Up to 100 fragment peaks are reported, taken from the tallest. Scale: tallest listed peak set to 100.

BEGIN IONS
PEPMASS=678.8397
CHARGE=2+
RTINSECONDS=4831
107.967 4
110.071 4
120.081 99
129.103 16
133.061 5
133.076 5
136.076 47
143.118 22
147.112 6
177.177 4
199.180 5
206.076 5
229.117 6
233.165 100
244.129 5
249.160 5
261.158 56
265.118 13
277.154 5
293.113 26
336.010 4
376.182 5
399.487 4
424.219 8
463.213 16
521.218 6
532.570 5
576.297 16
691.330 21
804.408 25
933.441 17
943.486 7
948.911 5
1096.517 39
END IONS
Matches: {"FLYELDLSNN[+0.9840]K": "fairly confident", "FLYELDLSN[+0.9840]NK": "doubtful"}
Modified residues: deamidation on N10
Molecular formula: C62H93N13O21
Monoisotopic mass: 1355.6609 Da
Share of listed intensity explained: 87%
Cleavages seen: 8 of 10
Order taken from the database: F1-L2, N9-N10
Fragment assignments, assuming the first:
imm. F: 120.08
y1-H2O: 129.10
imm. Y: 136.08
y1: 147.11
int. LD: 229.12
a2: 233.17
y2-H2O: 244.13
int. LY-CO: 249.16
b2: 261.16
int. YE-CO: 265.12
int. LY: 277.15
int. YE: 293.11
y3: 376.18
b3: 424.22
y4: 463.21
int. YELD: 521.22
y5: 576.30
y6: 691.33
y7: 804.41
y8: 933.44
y9: 1096.52

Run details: Species in the dataset: Physcomitrium patens and Arabidopsis thaliana. The peptides result from digestion with trypsin. The peptides were measured on Q Exactive.